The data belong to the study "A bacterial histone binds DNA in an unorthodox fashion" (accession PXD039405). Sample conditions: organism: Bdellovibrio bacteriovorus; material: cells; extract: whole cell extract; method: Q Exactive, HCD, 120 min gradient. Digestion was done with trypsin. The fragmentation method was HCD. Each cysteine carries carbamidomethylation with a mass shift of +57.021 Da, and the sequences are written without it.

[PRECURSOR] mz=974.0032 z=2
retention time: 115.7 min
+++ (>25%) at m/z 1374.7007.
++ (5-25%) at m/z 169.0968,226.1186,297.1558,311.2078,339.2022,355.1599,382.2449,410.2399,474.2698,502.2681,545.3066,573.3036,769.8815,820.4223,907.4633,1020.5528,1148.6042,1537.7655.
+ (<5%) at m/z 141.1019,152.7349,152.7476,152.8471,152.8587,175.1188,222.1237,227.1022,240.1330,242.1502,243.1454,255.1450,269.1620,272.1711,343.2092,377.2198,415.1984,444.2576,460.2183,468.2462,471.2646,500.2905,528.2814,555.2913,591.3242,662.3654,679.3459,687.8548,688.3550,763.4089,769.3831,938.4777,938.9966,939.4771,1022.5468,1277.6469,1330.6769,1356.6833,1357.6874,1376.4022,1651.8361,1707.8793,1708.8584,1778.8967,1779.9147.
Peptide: APAGLYPEQLSGTAFTAPR
Match probability: 99%
Modifications: none
Formula: C88H135N23O27
Calculated monoisotopic mass: 1945.9898 Da
Precursor error: +1.1 ppm
Backbone bonds with an ion: 18 of 18
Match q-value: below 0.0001
Protein match: Homogentisate 1,2-dioxygenase (B9G79_03425, A0A1Z3N5K5)
Species: Bdellovibrio bacteriovorus
Order not shown by the fragments: none
Labelled peaks:
141.1019	a2
169.0968	b2
175.1188	y1
222.1237	b3-H2O
226.1186	internal PAG
227.1022	internal PE
240.1330	b3
242.1502	internal QL
255.1450	y2-NH3
269.1620	a4
272.1711	y2
297.1558	b4
339.2022	internal PAGL
343.2092	y3
355.1599	internal PEQ
382.2449	a5
410.2399	b5
444.2576	y4
468.2462	internal PEQL
502.2681	y10-NH3(2+)
545.3066	a6
555.2913	b6-H2O
573.3036	b6
591.3242	y5
662.3654	y6
679.3459	y13-NH3(2+)
687.8548	y13(2+)
688.3550	y13(2+)+i
763.4089	y7
769.3831	y14(2+)
769.8815	y14(2+)+i
820.4223	y8
907.4633	y9
938.4777	y18(2+)
1020.5528	y10
1148.6042	y11
1277.6469	y12
1356.6833	b14
1357.6874	y13-NH3
1374.7007	y13
1537.7655	y14
1707.8793	y16
1778.8967	y17
1779.9147	y17+i